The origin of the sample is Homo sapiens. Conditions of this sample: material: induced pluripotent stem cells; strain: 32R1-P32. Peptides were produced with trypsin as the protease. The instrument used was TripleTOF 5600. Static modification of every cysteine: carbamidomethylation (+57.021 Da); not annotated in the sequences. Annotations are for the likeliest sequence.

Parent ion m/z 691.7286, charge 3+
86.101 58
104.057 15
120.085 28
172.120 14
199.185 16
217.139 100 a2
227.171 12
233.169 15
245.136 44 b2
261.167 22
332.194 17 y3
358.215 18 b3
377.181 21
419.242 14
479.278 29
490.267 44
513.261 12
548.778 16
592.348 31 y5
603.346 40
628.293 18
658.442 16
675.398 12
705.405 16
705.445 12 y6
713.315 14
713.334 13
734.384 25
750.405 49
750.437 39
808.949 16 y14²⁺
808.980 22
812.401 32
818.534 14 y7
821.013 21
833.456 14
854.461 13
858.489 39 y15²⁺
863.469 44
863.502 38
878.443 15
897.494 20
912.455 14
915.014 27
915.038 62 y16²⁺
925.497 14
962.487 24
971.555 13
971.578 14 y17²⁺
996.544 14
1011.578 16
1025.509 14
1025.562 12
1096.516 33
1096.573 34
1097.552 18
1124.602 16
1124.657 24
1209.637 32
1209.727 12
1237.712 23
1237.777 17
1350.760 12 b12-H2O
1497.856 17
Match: MLLVDELRDAVLLLFANK (prob. 0.90)
Chemical formula: C95H161N23O26S | Bonds covered: 8 of 17 | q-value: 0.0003 | Protein: ADP-ribosylation factor 4 (ARF4, P18085) | Order not fixed by the main ion series: D5-V11, L14-F15, A16-K18